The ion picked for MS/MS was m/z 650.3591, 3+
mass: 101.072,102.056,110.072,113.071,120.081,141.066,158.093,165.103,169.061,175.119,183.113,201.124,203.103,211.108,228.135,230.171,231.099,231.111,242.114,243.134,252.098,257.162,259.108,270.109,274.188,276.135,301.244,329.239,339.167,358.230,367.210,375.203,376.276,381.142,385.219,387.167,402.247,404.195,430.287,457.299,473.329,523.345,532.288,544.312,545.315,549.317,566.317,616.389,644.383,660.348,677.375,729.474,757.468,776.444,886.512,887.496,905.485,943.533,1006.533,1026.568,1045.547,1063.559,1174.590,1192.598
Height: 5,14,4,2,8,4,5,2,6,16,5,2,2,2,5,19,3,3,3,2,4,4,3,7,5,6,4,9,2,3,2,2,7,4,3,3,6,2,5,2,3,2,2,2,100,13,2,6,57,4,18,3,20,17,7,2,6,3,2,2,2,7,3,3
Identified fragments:
101.07  Q immonium
102.06  E immonium
120.08  F immonium
158.09  y1-NH3+
175.12  y1+
203.10  TE-CO internal
228.14  VQ internal
230.17  cleaved tag
231.10  TE internal
243.13  IE internal
257.16  y2-NH3+
274.19  y2+
276.14  QF internal
301.24  a1+
329.24  b1+
375.20  VQF internal
385.22  y3-NH3+
402.25  y3+
404.20  QFQ internal
430.29  b2+
545.32  b3+
549.32  y4+
616.39  a4+
644.38  b4+
660.35  y5-NH3+
677.38  y5+
729.47  a5+
757.47  b5+
776.44  y6+
886.51  b6+
905.49  y7+
943.53  b7+
1006.53  y8+
1026.57  b8-H2O+
1045.55  y9-H2O+
1063.56  y9+
1174.59  y10-H2O+
1192.60  y10+
Peptide call: (tmt)-VTDVIEGTEVQFQVR
ID confidence: 99%
Competing matches: none in contention
Modifications: a TMT 6/10/11-plex tag on the N-terminus
Elemental formula: C83[13C]4H142N21[15N]O28
Taxon: Mus musculus
Residues the ladder does not order: none

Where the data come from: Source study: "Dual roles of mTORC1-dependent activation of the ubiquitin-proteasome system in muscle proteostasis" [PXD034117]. The sample under study is from Mus musculus. Recorded for this sample: material: skeletal muscle. The protein sample was treated with trypsin for digestion. Analysis was carried out on Q Exactive HF.